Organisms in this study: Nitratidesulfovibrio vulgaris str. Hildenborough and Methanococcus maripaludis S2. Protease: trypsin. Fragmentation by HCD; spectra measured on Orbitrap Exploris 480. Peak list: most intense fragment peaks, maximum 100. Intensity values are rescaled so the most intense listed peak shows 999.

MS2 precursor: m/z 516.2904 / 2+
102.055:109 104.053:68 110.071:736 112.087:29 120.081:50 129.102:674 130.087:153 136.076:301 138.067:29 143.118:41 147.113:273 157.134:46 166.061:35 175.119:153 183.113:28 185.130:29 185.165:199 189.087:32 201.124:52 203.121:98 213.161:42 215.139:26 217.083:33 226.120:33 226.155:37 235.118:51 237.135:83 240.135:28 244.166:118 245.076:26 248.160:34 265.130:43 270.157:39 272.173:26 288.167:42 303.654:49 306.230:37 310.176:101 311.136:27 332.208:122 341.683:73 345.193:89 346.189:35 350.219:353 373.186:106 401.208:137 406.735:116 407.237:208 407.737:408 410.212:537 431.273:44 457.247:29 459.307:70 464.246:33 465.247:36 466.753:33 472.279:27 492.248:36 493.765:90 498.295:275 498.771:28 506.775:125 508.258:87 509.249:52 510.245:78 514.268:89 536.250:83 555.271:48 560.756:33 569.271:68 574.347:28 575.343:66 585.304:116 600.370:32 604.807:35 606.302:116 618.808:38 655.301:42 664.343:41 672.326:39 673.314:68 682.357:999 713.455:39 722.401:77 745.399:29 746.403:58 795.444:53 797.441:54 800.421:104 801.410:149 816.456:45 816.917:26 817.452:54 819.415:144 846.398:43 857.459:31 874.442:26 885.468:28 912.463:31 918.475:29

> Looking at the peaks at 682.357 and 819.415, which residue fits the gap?
Gap: 137.058 | Match: histidine (H) | Residue mass: 137.059

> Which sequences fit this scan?
LVHPAGFYK (very high)

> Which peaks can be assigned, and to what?
110.071 -> imm. H | 120.081 -> imm. F | 129.102 -> y1-H2O | 130.087 -> y1-NH3 | 136.076 -> imm. Y | 147.113 -> y1 | 185.165 -> a2 | 213.161 -> b2 | 226.120 -> int. PAG | 235.118 -> int. HP | 237.135 -> int. VH | 288.167 -> b6++ | 310.176 -> y2 | 332.208 -> b3-H2O | 341.683 -> y6++ | 350.219 -> b3 | 373.186 -> int. PAGF | 410.212 -> y7++ | 457.247 -> y3 | 514.268 -> y4 | 536.250 -> int. PAGFY | 585.304 -> y5 | 682.357 -> y6 | 722.401 -> b7 | 819.415 -> y7 | 885.468 -> b8 | 918.475 -> y8
Probable second peptide in the scan: KYAEEIHEHVIIKEVPK, charge 4, m/z 516.29; its peaks: 244.166 -> y2 | 472.279 -> y4 | 492.248 -> b4 | 600.370 -> y5 | 713.455 -> y6